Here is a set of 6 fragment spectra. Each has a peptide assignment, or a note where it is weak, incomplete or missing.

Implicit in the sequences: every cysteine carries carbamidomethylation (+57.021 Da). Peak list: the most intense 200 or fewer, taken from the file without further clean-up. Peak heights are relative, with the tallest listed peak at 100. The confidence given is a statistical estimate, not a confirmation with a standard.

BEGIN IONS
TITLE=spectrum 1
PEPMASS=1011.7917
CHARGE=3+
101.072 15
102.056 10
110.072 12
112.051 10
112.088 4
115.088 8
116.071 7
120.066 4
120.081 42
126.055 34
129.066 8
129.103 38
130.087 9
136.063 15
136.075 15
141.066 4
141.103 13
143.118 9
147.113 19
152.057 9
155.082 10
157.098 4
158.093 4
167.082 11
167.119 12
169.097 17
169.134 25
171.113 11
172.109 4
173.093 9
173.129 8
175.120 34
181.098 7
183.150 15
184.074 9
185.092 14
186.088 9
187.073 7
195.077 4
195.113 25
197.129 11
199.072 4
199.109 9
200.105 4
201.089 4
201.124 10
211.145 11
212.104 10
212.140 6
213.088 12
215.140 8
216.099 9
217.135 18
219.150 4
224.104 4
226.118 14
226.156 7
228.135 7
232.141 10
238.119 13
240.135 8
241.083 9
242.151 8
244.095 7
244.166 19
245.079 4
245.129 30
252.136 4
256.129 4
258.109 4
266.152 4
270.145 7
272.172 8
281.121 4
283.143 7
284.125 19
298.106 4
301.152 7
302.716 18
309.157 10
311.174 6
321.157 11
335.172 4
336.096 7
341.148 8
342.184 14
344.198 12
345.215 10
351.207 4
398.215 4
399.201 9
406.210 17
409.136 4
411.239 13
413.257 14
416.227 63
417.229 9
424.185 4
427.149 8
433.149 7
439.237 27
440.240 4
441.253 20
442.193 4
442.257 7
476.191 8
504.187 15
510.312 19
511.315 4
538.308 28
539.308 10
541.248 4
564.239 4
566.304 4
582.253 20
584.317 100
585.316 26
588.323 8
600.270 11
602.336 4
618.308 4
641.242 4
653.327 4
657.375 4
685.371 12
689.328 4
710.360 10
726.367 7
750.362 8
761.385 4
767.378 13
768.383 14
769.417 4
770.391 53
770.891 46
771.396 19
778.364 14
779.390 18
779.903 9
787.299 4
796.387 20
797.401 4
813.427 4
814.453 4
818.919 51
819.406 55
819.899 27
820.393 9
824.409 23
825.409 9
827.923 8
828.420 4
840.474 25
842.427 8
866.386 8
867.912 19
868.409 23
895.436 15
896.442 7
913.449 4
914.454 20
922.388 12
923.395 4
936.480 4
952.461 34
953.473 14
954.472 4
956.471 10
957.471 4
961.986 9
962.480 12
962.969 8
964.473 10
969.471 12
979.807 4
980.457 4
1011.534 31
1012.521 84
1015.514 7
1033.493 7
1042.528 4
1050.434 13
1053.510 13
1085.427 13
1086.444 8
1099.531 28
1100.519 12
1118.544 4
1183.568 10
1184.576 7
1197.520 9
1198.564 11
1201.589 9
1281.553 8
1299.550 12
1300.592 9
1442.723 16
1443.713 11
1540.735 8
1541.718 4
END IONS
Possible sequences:
* APS[Phospho]PAPGEGTGTPVPPPFVFGAGGGS[Phospho]PAPSGR (confidence 0.95)
Chemical formula: C129H195N35O46P2 | Calculated mass: 3032.3471 Da | Cleavages seen: 14 of 31 | Order not shown by the fragments: A1-P2, P6-E8, G9-V14, P17-V19, G21-A22, G23-S26, P27-A28, P29-S30
Peak labels:
| m/z | ion |
|---|---|
| 584.317 | y6 |
| 416.227 | y4 |
| 770.391 | y17-H3PO4^2+ |
| 818.919 | y18-H3PO4^2+ |
| 770.891 | y17-H3PO4^2+ isotope |
| 120.081 | imm F |
| 952.461 | y12-H3PO4 |
| 175.120 | y1 |
| 245.129 | internal PF |
| 538.308 | internal PPPFV |
| 1099.531 | y13-H3PO4 |
| 439.237 | internal PPPF |
| 585.316 | y6 isotope |
| 195.113 | internal PP |
| 169.134 | internal PV-CO |
| 868.409 | y18^2+ isotope |
| 824.409 | y10-H3PO4 |
| 441.253 | internal PPFV |
| 867.912 | y18^2+ |
| 284.125 | internal PGE |
| 771.396 | y17-H3PO4^2+ 2nd isotope |
| 217.135 | internal PF-CO |
| 406.210 | b5-H3PO4 |
| 169.097 | b2 |
| 1442.723 | y16-H3PO4 |
| 895.436 | y11-H3PO4 |
| 504.187 | b5 |
| 101.072 | internal GA-CO |
| 185.092 | internal PS |
| 226.118 | internal APG |
| 342.184 | internal PPF |
| 953.473 | y12-H3PO4 isotope |
| 1050.434 | y12 |
| 767.378 | y9-H3PO4 |
| 238.119 | b3-H3PO4 |
| 1085.427 | b12-H2O |
| 141.103 | a2 |
| 1100.519 | y13-H3PO4 isotope |
| 1299.550 | b14 |
| 167.119 | internal PP-CO |
| 344.198 | internal PFV |
| 685.371 | internal PPPFVF |
| 922.388 | y10 |
| 197.129 | internal PV |
| 167.082 | internal PS-H2O |
| 1443.713 | y16-H3PO4 isotope |
| 171.113 | internal TP-CO |
| 102.056 | imm E |
| 710.360 | y8-H3PO4 |
| 155.082 | internal PG |
| 232.141 | y2 |
| 539.308 | internal PPPFV isotope |
| 417.229 | y4 isotope |
| 1201.589 | b14-H3PO4 |
| 399.201 | y4-NH3 |
| 1197.520 | y13 |
| 216.099 | internal GTG |
| 825.409 | y10-H3PO4 isotope |
| 199.109 | internal TP |
| 186.088 | internal GAG |
| 588.323 | internal PPFVF |
| 476.191 | a5 |
| 1540.735 | y16 |
| 1281.553 | b14-H2O |
| 129.066 | internal GA |
| 1086.444 | b12-H2O isotope |
| 341.148 | internal PGEG |
| 896.442 | y11-H3PO4 isotope |
| 244.095 | internal GEG |
| 181.098 | internal TP-H2O |
| 433.149 | b4 |
| 187.073 | internal GE |
| 442.257 | internal PPFV isotope |
| 336.096 | b3 |
| 266.152 | internal PAP |
| 954.472 | y12-H3PO4 2nd isotope |
| 200.105 | y4-NH3^2+ |
| 440.240 | internal PPPF isotope |
| 787.299 | b8 |
| 653.327 | y7-H3PO4 |
| 566.304 | y6-H2O |
| 398.215 | y4-H2O |
| 442.193 | internal PGEGT |
| 335.172 | b4-H3PO4 |
| 1541.718 | y16 isotope |
| 923.395 | y10 isotope |
| 689.328 | b8-H3PO4 |
| 256.129 | internal GTP |
| 157.098 | internal PS-CO |
| 158.093 | y1-NH3 |
| 112.088 | imm R-NH3 |
| 424.185 | y9-H2O^2+ |

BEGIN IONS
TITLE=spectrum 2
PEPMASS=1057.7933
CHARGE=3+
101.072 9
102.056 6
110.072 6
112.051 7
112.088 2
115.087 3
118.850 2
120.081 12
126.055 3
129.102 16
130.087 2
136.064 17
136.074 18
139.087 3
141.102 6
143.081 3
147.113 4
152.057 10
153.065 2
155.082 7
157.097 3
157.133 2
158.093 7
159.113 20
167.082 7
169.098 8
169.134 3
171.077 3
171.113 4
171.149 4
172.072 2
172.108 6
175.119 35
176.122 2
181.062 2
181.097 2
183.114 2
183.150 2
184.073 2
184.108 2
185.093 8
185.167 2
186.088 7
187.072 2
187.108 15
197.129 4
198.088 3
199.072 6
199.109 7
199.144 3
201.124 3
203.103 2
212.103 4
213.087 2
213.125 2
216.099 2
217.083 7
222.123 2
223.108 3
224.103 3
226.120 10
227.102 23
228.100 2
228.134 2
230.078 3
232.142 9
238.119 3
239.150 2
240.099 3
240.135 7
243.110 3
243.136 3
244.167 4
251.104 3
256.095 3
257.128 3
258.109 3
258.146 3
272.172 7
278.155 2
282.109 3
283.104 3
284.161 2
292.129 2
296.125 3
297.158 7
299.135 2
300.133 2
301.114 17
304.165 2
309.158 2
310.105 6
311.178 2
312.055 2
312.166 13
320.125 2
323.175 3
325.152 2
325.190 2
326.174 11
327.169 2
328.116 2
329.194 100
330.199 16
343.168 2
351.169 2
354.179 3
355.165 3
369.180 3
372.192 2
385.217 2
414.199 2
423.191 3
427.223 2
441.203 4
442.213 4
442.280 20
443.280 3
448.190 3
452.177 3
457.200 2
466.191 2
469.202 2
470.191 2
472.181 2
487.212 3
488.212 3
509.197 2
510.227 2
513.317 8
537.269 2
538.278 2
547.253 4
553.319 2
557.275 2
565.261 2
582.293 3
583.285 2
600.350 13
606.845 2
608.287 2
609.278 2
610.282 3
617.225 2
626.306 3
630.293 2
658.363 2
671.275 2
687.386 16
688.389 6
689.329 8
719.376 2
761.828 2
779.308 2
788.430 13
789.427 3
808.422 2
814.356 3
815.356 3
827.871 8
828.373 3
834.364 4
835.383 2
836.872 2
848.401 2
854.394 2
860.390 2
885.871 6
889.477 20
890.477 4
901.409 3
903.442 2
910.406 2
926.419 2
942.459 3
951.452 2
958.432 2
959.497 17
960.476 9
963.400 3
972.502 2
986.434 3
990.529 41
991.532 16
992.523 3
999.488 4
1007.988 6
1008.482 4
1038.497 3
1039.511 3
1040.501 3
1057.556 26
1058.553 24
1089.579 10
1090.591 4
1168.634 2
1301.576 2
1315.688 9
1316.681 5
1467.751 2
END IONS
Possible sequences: no confident match

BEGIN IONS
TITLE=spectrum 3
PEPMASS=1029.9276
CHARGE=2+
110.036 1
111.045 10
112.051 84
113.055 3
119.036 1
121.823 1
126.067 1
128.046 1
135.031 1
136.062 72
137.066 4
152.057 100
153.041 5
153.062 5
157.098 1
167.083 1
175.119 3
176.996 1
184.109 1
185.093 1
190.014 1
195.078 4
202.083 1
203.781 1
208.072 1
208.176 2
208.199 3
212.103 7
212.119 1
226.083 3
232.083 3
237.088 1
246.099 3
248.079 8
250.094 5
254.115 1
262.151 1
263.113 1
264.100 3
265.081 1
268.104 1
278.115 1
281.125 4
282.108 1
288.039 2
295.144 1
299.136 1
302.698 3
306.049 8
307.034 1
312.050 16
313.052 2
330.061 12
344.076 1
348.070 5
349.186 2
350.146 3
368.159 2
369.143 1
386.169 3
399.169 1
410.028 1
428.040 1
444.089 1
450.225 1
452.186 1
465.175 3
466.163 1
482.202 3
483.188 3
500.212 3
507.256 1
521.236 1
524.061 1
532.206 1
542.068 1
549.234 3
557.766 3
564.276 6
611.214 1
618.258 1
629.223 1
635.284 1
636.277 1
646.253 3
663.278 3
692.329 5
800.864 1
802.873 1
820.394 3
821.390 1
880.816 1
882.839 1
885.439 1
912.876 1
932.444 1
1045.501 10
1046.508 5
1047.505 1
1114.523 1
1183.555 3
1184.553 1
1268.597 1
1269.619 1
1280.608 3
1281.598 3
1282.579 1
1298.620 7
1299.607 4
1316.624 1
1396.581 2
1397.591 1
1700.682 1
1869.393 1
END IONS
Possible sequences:
* NPSSNYPSS[Phospho]PQQQGGTSSR (confidence 0.95)
* NPSSNYPS[Phospho]SPQQQGGTSSR (confidence 0.05)
The fragments leave the site open.
Chemical formula: C79H124N27O36P | Calculated mass: 2057.8440 Da | Cleavages seen: 14 of 18 | Order not shown by the fragments: N1-P2, P7-S9, P10-Q11
Peak labels for the first candidate:
| m/z | ion |
|---|---|
| 1045.501 | y10 |
| 212.103 | b2 |
| 1298.620 | y13-H3PO4 |
| 564.276 | y6 |
| 692.329 | y7 |
| 1046.508 | y10 isotope |
| 1299.607 | y13-H3PO4 isotope |
| 281.125 | b3-H2O |
| 195.078 | b2-NH3 |
| 663.278 | b6 |
| 175.119 | y1 |
| 482.202 | b5-H2O |
| 646.253 | b6-NH3 |
| 820.394 | y8 |
| 500.212 | b5 |
| 386.169 | b4 |
| 483.188 | b5-NH3 |
| 557.766 | y11-H3PO4^2+ |
| 368.159 | b4-H2O |
| 1396.581 | y13 |
| 349.186 | y3 |
| 184.109 | a2 |
| 262.151 | y2 |
| 282.108 | b3-NH3 |
| 1047.505 | y10 2nd isotope |
| 507.256 | y5 |
| 821.390 | y8 isotope |
| 299.136 | b3 |
| 635.284 | a6 |
| 369.143 | b4-NH3 |
| 1114.523 | y11-H3PO4 |
| 450.225 | y4 |
| 1397.591 | y13 isotope |

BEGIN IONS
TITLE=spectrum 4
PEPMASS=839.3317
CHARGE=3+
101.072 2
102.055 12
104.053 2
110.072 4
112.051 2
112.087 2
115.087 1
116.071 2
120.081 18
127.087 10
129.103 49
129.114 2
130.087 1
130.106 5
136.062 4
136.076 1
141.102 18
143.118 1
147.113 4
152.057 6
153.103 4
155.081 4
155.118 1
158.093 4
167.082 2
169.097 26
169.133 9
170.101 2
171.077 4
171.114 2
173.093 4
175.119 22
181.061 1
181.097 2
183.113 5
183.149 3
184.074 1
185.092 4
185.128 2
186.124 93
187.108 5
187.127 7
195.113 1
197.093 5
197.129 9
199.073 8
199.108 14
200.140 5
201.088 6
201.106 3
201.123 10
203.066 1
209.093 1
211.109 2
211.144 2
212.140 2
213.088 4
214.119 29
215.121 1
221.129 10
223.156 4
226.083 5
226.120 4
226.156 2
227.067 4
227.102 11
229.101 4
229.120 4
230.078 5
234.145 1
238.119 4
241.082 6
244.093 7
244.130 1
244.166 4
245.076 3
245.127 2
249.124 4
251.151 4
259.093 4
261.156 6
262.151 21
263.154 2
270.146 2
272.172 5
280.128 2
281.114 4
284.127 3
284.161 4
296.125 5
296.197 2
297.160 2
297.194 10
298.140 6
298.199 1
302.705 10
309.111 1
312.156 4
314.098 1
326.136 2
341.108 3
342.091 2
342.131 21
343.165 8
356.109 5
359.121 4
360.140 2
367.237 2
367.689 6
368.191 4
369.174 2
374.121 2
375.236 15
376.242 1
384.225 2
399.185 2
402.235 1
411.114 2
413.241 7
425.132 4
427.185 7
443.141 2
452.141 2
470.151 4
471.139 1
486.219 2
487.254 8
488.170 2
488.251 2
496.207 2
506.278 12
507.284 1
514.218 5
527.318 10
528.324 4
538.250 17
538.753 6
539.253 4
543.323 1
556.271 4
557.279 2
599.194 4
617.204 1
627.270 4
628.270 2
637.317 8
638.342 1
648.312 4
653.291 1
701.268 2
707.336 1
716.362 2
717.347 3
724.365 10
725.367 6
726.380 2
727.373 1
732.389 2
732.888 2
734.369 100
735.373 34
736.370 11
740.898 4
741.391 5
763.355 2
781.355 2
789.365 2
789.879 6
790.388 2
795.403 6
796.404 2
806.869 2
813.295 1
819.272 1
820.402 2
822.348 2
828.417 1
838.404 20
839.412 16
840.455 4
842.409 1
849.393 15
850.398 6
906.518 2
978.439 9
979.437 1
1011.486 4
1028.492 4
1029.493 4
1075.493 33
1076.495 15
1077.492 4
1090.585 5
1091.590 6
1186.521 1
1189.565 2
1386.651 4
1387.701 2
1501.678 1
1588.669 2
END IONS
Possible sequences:
* NVEEDNESDLS[Phospho]EPEDPMMLSR (confidence 0.90)
* NVEEDNES[Phospho]DLSEPEDPMMLSR (confidence 0.10)
The fragments leave the site open.
Chemical formula: C97H155N26O46PS2 | Calculated mass: 2514.9768 Da | Cleavages seen: 12 of 20 | Order not shown by the fragments: N1-V2, E4-N6, E7-E12
Peak labels for the first candidate:
| m/z | ion |
|---|---|
| 734.369 | y6 |
| 186.124 | a2 |
| 735.373 | y6 isotope |
| 1075.493 | y9 |
| 214.119 | b2 |
| 175.119 | y1 |
| 342.131 | internal PED |
| 262.151 | y2 |
| 538.250 | y9^2+ |
| 849.393 | y7 |
| 1076.495 | y9 isotope |
| 375.236 | y3 |
| 199.108 | internal EP-CO |
| 506.278 | y4 |
| 102.055 | imm E |
| 227.102 | internal EP |
| 736.370 | y6 2nd isotope |
| 201.123 | internal LS |
| 978.439 | y8 |
| 637.317 | y5 |
| 343.165 | b3 |
| 244.093 | internal NE |
| 187.127 | a2 isotope |
| 241.082 | internal EE-H2O |
| 850.398 | y7 isotope |
| 367.689 | y6^2+ |
| 538.753 | y9^2+ isotope |
| 226.083 | internal NE-H2O |
| 230.078 | internal DN |
| 183.113 | internal LS-H2O |
| 197.093 | b2-NH3 |
| 356.109 | internal EED-H2O |
| 1077.492 | y9 2nd isotope |
| 229.120 | internal VE |
| 229.101 | internal PM |
| 213.088 | internal DP |
| 259.093 | internal EE |
| 539.253 | y9^2+ 2nd isotope |
| 359.121 | internal EDN |
| 185.092 | internal DP-CO |
| 227.067 | internal ED-H2O |
| 1386.651 | y12-H3PO4 |
| 158.093 | y1-NH3 |
| 368.191 | y6^2+ isotope |
| 717.347 | y6-NH3 |
| 245.076 | internal ED |
| 341.108 | internal EDN-H2O |
| 201.106 | internal PM-CO |
| 112.087 | imm R-NH3 |
| 716.362 | y6-H2O |
| 245.127 | y2-NH3 |
| 488.170 | internal EEDN |
| 211.109 | internal VE-H2O |
| 360.140 | internal PMM |
| 374.121 | internal EED |
| 129.114 | imm R |
| 104.053 | imm M |
| 701.268 | b6 |
| 263.154 | y2 isotope |
| 326.136 | b3-NH3 |
| 979.437 | y8 isotope |
| 209.093 | internal EP-H2O |
| 1186.521 | y10-H2O |
| 507.284 | y4 isotope |
| 376.242 | y3 isotope |
| 1501.678 | y13-H3PO4 |
| 203.066 | internal SD |
| 813.295 | b7-NH3 |
| 215.121 | b2 isotope |

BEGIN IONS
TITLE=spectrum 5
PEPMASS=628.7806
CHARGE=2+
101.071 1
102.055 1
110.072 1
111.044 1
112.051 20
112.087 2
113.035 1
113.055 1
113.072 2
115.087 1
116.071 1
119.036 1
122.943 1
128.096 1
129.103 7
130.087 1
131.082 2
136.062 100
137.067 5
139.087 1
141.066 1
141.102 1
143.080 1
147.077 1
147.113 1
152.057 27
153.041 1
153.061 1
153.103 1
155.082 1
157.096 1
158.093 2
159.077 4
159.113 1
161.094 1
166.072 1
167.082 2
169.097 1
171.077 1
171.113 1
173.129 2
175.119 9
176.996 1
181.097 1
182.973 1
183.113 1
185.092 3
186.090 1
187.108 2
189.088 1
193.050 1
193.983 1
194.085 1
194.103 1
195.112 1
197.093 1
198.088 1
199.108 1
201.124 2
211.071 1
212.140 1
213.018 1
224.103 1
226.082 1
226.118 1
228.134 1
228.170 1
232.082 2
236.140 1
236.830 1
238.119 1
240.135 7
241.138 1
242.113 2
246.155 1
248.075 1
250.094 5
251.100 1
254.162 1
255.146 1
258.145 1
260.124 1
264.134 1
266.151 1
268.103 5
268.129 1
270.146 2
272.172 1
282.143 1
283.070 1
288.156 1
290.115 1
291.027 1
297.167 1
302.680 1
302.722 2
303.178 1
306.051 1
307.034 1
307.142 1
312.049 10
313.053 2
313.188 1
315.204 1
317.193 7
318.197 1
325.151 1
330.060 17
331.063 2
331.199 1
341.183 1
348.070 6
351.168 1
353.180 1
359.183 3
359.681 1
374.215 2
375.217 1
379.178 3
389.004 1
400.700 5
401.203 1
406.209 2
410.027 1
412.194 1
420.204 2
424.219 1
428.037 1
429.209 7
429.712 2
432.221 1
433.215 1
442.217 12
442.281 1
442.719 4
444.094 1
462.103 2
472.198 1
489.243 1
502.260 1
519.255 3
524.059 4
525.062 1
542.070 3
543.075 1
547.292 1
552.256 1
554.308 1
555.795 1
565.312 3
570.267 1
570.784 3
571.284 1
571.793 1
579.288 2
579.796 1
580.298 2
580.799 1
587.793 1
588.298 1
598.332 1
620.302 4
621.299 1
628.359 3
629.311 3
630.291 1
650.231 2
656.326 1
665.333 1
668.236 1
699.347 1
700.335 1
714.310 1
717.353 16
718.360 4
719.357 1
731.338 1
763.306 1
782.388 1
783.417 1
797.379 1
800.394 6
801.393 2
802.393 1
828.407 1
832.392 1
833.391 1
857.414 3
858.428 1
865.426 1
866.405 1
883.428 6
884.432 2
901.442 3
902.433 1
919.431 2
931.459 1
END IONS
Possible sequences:
* ASVTT[Phospho]PTSDAAR (confidence 0.95)
Chemical formula: C47H82N15O23P | Calculated mass: 1255.5446 Da | Cleavages seen: 9 of 11 | Order not shown by the fragments: A1-S2, T4-T5
Peak labels:
| m/z | ion |
|---|---|
| 717.353 | y7 |
| 175.119 | y1 |
| 317.193 | y3 |
| 240.135 | b3-H2O |
| 800.394 | y8-H3PO4 |
| 400.700 | y8-H3PO4^2+ |
| 718.360 | y7 isotope |
| 159.077 | b2 |
| 620.302 | y6 |
| 519.255 | y5 |
| 901.442 | y9-H3PO4 |
| 158.093 | y1-NH3 |
| 801.393 | y8-H3PO4 isotope |
| 131.082 | a2 |
| 270.146 | internal SVT-H2O |
| 112.087 | imm R-NH3 |
| 141.066 | b2-H2O |
| 699.347 | y7-H2O |
| 258.145 | b3 |
| 401.203 | y8-H3PO4^2+ isotope |
| 432.221 | y4 |
| 621.299 | y6 isotope |
| 288.156 | internal SVT |
| 719.357 | y7 2nd isotope |
| 341.183 | b4-H2O |
| 902.433 | y9-H3PO4 isotope |
| 318.197 | y3 isotope |
| 241.138 | b3-H2O isotope |
| 246.155 | y2 |
| 802.393 | y8-H3PO4 2nd isotope |
| 472.198 | internal PTSDA |

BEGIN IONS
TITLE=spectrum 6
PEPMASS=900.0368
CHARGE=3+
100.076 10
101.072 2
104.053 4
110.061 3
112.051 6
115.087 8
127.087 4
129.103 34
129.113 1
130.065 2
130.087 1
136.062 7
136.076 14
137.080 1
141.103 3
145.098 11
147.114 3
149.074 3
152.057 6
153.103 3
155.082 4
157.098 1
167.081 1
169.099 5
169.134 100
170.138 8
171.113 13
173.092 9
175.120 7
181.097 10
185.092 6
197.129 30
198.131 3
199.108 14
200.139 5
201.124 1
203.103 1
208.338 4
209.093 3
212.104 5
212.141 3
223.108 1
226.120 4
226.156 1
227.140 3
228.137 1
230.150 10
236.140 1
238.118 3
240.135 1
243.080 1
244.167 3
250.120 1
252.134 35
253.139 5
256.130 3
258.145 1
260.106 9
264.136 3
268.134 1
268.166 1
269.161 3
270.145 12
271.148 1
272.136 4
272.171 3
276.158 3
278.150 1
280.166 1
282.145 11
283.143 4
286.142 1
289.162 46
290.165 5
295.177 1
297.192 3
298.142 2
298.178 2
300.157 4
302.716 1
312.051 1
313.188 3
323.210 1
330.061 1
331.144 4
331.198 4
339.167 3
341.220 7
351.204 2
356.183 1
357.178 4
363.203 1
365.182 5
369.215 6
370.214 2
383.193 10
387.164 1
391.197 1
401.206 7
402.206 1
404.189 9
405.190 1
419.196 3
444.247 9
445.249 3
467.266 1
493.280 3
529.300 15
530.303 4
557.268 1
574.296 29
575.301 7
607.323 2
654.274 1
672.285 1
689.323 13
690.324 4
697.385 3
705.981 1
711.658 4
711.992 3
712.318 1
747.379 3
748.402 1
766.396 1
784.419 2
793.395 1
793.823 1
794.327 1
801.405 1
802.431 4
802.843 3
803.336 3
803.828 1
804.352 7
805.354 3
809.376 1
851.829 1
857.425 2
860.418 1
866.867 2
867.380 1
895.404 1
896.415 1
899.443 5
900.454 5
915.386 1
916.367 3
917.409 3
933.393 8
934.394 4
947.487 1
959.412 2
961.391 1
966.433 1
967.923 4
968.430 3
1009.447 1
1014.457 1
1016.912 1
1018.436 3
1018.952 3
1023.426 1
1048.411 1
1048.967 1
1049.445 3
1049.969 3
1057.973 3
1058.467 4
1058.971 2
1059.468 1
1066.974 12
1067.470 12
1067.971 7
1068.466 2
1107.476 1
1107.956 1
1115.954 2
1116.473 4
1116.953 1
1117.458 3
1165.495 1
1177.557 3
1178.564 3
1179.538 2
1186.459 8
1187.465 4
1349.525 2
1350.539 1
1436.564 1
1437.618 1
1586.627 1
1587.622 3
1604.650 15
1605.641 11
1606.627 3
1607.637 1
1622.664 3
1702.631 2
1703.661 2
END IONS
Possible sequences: no reliable match

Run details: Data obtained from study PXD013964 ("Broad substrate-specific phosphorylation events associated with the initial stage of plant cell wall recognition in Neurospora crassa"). Taxonomy: Neurospora crassa. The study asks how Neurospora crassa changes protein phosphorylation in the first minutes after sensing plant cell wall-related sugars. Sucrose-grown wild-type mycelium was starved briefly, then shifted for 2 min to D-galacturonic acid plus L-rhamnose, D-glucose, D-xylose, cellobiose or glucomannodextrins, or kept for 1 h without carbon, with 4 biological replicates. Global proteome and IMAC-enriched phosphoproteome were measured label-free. Acquired on Q Exactive.